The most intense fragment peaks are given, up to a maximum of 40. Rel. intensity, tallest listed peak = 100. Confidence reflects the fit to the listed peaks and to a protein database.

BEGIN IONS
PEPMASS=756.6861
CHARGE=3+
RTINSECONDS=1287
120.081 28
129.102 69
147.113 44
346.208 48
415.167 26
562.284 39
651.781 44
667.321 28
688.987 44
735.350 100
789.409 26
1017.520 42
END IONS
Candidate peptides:
- FGPHQDM[Oxidation]M[Oxidation]FKDLNLTDAQK (confidence 90%)
Mods: oxidation on M7 and oxidation on M8; Formula: C98H150N26O32S2; Share of listed intensity explained: 78%; Protein match: Periplasmic chaperone Spy (spy, Q8XDZ4); Location: 44-62; Taxon: Escherichia coli; Observed mass: 2267.036 Da
Assigned peaks: 147.113 = y(1) +K, 346.208 = y(3) +AQ, 562.284 = y(5) +TD, 789.409 = y(7) +NL, 1017.520 = y(9) +DL, 415.167 = b(7)^2, 129.102 = y(1)-H2O, 735.350 = parent-CH4SO^3, 120.081 = imm F

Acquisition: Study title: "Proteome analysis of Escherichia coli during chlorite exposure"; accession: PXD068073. Organism: Escherichia coli. Proteolysis was carried out with trypsin. The peptides were measured on Orbitrap Astral.